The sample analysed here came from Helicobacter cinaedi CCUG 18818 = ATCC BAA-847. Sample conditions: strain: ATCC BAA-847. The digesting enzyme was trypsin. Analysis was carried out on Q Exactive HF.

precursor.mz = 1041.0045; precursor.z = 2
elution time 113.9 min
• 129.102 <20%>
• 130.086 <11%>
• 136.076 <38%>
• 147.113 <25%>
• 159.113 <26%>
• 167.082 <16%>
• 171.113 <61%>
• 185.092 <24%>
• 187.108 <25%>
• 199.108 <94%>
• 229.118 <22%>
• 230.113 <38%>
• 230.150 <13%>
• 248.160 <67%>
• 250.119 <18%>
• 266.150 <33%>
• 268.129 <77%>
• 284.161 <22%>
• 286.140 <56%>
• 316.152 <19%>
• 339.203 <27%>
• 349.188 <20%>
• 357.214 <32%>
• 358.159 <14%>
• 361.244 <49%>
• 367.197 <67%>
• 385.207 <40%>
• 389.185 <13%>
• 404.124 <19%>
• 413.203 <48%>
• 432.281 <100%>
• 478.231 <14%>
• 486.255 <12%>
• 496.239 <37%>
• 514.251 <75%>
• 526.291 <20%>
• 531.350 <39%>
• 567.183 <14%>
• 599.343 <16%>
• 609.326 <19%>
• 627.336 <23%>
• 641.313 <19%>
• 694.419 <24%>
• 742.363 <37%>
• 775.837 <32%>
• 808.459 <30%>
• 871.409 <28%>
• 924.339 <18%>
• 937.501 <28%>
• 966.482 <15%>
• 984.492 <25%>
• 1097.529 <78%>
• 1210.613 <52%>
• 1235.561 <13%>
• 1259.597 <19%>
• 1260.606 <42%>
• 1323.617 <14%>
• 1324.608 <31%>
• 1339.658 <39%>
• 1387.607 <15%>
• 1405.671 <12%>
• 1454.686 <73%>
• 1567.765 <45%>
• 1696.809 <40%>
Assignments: 432.281: y4, 199.108: b2, 1097.529: y9, 268.129: b3-H2O, 514.251: b5, 1454.686: y12, 367.197: b4-H2O, 248.160: y2, 171.113: a2, 286.140: b3, 1210.613: y10, 361.244: y3, 413.203: int(PSVE), 1567.765: y13, 1696.809: y14, 385.207: b4, 531.350: y5, 1339.658: y11, 136.076: Y immonium, 742.363: b7, 496.239: b5-H2O, 266.150: int(PSV-H2O), 357.214: a4, 808.459: y7, 871.409: b8, 937.501: y8, 159.113: int(SV-CO), 147.113: y1, 187.108: int(SV), 984.492: b9, 694.419: y6, 185.092: int(PS), 627.336: b6, 229.118: int(VE), 284.161: int(PSV), 129.102: y1-H2O, 526.291: int(PSVEL), 404.124: int(C(cam)EN), 641.313: int(PSVELD), 609.326: b6-H2O, 316.152: int(SVE), 599.343: a6, 167.082: int(PS-H2O), 1387.607: b12, 966.482: b9-H2O, 358.159: int(ELD), 230.150: y2-H2O, 486.255: a5, 130.086: y1-NH3
Likeliest peptide: TPSVELDELC(cam)ENYVALTK
ID confidence: 90%
Molecular formula: C90H145N21O33S
Calculated mass: 2080.0034 Da
Explained intensity: 85%
Cleavages seen: 16 of 17
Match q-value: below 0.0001
Precursor neutral mass: 2079.994 Da